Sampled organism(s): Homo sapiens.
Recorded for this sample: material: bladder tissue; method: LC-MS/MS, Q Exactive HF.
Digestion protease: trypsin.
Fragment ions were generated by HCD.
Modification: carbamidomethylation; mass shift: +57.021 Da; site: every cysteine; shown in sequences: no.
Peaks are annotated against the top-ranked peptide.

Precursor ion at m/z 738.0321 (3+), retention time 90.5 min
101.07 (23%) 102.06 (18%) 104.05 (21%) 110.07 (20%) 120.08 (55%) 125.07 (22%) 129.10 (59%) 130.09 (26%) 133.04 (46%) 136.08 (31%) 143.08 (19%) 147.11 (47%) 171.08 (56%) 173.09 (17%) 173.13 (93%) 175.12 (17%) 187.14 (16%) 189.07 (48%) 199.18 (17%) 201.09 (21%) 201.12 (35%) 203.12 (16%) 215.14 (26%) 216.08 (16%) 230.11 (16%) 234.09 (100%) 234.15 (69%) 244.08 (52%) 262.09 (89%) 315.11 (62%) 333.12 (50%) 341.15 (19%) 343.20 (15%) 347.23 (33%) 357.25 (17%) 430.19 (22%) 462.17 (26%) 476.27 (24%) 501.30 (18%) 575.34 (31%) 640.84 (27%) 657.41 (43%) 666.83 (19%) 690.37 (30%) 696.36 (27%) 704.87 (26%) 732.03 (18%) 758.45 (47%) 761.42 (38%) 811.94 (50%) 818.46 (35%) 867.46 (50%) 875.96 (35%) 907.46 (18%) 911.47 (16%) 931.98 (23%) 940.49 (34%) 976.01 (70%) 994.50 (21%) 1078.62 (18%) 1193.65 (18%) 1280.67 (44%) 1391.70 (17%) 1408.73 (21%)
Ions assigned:
147.11: y1 +K
234.15: y2 +S
347.23: y3 +L
476.27: y4 +E
575.34: y5 +V
690.37: y6 +D
818.46: y7 +K
1078.62: y9 +FL
1193.65: y10 +D
1280.67: y11 +S
640.84: y11++
1408.73: y12 +Q
704.87: y12++
761.42: y13++ +L
811.94: y14++ +T
875.96: y15++ +Q
940.49: y16++ +E
976.01: y17++ +A
262.09: b2 +CT
333.12: b3 +A
462.17: b4 +E
129.10: y1-H2O
130.09: y1-NH3
1391.70: y12-NH3
696.36: y12-NH3++
867.46: y15-NH3++
931.98: y16-NH3++
244.08: b2-H2O
315.11: b3-H2O
133.04: a1
234.09: a2
732.03: p-H2O+++
173.09: TA internal
173.13: LS-CO internal
187.14: TL-CO internal
201.09: AE internal
201.12: LS internal
215.14: TL internal
230.11: QT internal
343.20: QTL internal
430.19: TAEQ internal
101.07: imm Q
102.06: imm E
120.08: imm F
Top hit: CTAEQTLQSDFLKDVELSK
Assignment confidence: confident
Share of listed intensity explained: 77% | Protein's organism: Homo sapiens